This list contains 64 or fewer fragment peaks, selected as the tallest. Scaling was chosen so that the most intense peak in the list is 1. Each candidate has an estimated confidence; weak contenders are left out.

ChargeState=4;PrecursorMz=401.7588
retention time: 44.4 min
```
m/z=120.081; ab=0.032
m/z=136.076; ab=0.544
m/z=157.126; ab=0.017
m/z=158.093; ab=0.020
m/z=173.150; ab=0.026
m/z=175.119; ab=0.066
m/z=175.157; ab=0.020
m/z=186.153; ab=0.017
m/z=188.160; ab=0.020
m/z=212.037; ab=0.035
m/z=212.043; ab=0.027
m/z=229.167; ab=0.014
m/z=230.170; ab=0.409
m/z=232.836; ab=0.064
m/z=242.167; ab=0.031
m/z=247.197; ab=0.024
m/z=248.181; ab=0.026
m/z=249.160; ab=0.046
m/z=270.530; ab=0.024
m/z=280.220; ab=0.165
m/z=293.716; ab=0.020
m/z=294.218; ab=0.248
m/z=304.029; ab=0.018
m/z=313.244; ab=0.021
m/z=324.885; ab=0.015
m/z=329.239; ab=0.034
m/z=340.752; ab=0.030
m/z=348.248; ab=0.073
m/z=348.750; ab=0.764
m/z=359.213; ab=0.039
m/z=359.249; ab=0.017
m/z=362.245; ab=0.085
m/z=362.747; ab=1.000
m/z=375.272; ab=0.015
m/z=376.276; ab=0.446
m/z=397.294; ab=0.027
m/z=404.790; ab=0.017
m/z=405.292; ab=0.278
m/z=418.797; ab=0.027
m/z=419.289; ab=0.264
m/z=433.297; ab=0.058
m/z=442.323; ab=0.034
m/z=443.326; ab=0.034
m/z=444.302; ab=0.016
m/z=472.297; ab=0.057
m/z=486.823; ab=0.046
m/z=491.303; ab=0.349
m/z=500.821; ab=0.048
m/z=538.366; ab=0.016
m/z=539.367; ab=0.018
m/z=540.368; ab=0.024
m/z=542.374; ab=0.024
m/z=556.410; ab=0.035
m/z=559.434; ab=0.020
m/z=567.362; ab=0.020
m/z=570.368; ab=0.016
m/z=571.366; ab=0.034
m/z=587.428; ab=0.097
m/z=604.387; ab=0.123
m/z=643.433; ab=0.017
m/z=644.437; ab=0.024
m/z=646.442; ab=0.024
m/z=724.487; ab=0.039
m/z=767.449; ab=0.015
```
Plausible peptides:
1) (tmt)-K(tmt)HIYIDK(tmt): very high
Calculated monoisotopic mass: 1603.0066 Da
Matched intensity: 58%
Backbone bonds with an ion: 6 of 6
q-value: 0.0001
Protein match: Succinate--CoA ligase [ADP/GDP-forming] subunit alpha, mitochondrial (Suclg1, Q9WUM5)
Protein's organism: Mus musculus
Peak labels:
```
m/z=120.081; ab=0.032; annotation=none
m/z=136.076; ab=0.544; annotation=imm. Y
m/z=157.126; ab=0.017; annotation=none
m/z=158.093; ab=0.020; annotation=none
m/z=173.150; ab=0.026; annotation=none
m/z=175.119; ab=0.066; annotation=none
m/z=175.157; ab=0.020; annotation=none
m/z=186.153; ab=0.017; annotation=none
m/z=188.160; ab=0.020; annotation=none
m/z=212.037; ab=0.035; annotation=none
m/z=212.043; ab=0.027; annotation=none
m/z=229.167; ab=0.014; annotation=none
m/z=230.170; ab=0.409; annotation=whole tag
m/z=232.836; ab=0.064; annotation=none
m/z=242.167; ab=0.031; annotation=b2^3
m/z=247.197; ab=0.024; annotation=none
m/z=248.181; ab=0.026; annotation=none
m/z=249.160; ab=0.046; annotation=none
m/z=270.530; ab=0.024; annotation=none
m/z=280.220; ab=0.165; annotation=none
m/z=293.716; ab=0.020; annotation=none
m/z=294.218; ab=0.248; annotation=b1^2
m/z=304.029; ab=0.018; annotation=none
m/z=313.244; ab=0.021; annotation=none
m/z=324.885; ab=0.015; annotation=none
m/z=329.239; ab=0.034; annotation=none
m/z=340.752; ab=0.030; annotation=none
m/z=348.248; ab=0.073; annotation=none
m/z=348.750; ab=0.764; annotation=none
m/z=359.213; ab=0.039; annotation=none
m/z=359.249; ab=0.017; annotation=y1-NH3
m/z=362.245; ab=0.085; annotation=none
m/z=362.747; ab=1.000; annotation=b2^2
m/z=375.272; ab=0.015; annotation=none
m/z=376.276; ab=0.446; annotation=y1
m/z=397.294; ab=0.027; annotation=none
m/z=404.790; ab=0.017; annotation=none
m/z=405.292; ab=0.278; annotation=none
m/z=418.797; ab=0.027; annotation=none
m/z=419.289; ab=0.264; annotation=b3^2
m/z=433.297; ab=0.058; annotation=none
m/z=442.323; ab=0.034; annotation=none
m/z=443.326; ab=0.034; annotation=none
m/z=444.302; ab=0.016; annotation=none
m/z=472.297; ab=0.057; annotation=none
m/z=486.823; ab=0.046; annotation=none
m/z=491.303; ab=0.349; annotation=y2
m/z=500.821; ab=0.048; annotation=b4^2
m/z=538.366; ab=0.016; annotation=none
m/z=539.367; ab=0.018; annotation=none
m/z=540.368; ab=0.024; annotation=none
m/z=542.374; ab=0.024; annotation=none
m/z=556.410; ab=0.035; annotation=none
m/z=559.434; ab=0.020; annotation=a1
m/z=567.362; ab=0.020; annotation=none
m/z=570.368; ab=0.016; annotation=none
m/z=571.366; ab=0.034; annotation=none
m/z=587.428; ab=0.097; annotation=b1
m/z=604.387; ab=0.123; annotation=y3
m/z=643.433; ab=0.017; annotation=none
m/z=644.437; ab=0.024; annotation=none
m/z=646.442; ab=0.024; annotation=none
m/z=724.487; ab=0.039; annotation=b2
m/z=767.449; ab=0.015; annotation=y4
```

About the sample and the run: Sample: Mus musculus. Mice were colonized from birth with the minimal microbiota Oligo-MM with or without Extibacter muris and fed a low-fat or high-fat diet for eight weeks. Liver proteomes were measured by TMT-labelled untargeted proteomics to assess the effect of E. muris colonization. The sample: material: liver. The enzyme used for digestion was trypsin. What were the spectra measured on? Q Exactive HF.